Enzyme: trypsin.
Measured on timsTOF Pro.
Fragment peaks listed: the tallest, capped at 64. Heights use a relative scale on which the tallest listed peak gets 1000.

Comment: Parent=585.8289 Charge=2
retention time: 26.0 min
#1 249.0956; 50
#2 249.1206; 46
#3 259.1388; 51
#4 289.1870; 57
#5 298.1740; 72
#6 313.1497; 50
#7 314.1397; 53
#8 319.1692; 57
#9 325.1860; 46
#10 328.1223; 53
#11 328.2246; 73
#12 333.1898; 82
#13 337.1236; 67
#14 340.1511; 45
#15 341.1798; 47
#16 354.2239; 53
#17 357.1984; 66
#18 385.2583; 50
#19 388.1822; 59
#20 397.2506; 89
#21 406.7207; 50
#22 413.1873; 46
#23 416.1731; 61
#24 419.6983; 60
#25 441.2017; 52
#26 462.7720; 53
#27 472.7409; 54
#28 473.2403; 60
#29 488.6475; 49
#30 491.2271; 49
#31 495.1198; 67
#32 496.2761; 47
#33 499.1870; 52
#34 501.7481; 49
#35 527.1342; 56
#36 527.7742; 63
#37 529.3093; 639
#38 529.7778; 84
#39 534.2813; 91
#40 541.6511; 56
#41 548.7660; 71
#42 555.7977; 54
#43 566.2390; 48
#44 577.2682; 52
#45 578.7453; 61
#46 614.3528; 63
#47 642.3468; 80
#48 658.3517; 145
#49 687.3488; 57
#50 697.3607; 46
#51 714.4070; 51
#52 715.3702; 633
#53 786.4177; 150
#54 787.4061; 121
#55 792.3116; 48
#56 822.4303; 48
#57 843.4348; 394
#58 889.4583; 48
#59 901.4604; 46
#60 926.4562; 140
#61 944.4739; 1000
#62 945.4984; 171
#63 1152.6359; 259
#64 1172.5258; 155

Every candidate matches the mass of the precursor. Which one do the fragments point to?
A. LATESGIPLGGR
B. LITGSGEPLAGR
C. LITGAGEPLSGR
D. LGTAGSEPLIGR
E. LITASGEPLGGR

C, i.e. LITGAGEPLSGR. Compare the matched b and y ions: 0 for A, 7 for B, 10 for C, 0 for D and 4 for E.

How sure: 99%
Marked peaks: 298.1740 int(PLS); 319.1692 y3; 328.2246 b3; 472.7409 y10²⁺; 473.2403 y10²⁺ iso1; 529.3093 y5; 614.3528 a7; 642.3468 b7; 658.3517 y6; 697.3607 y7-H2O; 715.3702 y7; 786.4177 y8; 843.4348 y9; 926.4562 y10-H2O; 944.4739 y10